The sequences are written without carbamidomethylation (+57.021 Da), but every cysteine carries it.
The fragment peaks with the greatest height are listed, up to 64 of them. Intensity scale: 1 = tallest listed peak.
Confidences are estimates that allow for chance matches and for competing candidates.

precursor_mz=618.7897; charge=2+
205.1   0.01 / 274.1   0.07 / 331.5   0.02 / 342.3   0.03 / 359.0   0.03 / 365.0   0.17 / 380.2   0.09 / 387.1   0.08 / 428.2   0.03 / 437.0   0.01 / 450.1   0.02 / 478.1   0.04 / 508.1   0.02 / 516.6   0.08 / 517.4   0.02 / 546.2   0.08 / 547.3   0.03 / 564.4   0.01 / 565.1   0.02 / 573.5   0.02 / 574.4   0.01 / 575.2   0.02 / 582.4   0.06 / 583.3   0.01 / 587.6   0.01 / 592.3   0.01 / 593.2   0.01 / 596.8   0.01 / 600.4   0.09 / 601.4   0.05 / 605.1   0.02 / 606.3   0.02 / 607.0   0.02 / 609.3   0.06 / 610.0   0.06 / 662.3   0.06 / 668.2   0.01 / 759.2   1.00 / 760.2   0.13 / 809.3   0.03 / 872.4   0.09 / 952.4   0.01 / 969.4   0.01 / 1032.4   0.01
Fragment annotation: 365.0 -> b3; 380.2 -> y6^2; 428.2 -> y3; 450.1 -> a4; 478.1 -> b4; 575.2 -> b5; 610.0 -> precursor-H2O^2; 662.3 -> y5; 759.2 -> y6; 760.2 -> y6+i; 809.3 -> b7; 872.4 -> y7; 969.4 -> b8
First choice: GFCLPPHCSR(+6) (confidence 99%)
Chemical formula: C46[13C]6H79N17O14S2 | Monoisotopic mass: 1235.5635 Da | Mass error: +1.1 ppm | Cleavages seen: 5 of 9 | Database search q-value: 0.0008 | Source protein: Creatine kinase B-type (Ckb, Q04447) | Residues: 139-148 | Stretches of unproven order: G1-C3, P6-H7, S9-R10

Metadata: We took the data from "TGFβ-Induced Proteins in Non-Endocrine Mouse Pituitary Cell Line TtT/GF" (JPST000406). Source organism: Mus musculus. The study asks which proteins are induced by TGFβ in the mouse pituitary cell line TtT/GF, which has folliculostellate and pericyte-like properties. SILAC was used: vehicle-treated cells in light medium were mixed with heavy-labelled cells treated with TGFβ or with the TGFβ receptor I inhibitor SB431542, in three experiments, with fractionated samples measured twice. Enzymatic digestion was performed using trypsin. The instrument in this experiment was LTQ Orbitrap. The fragment scans are low resolution (about ±0.5 m/z).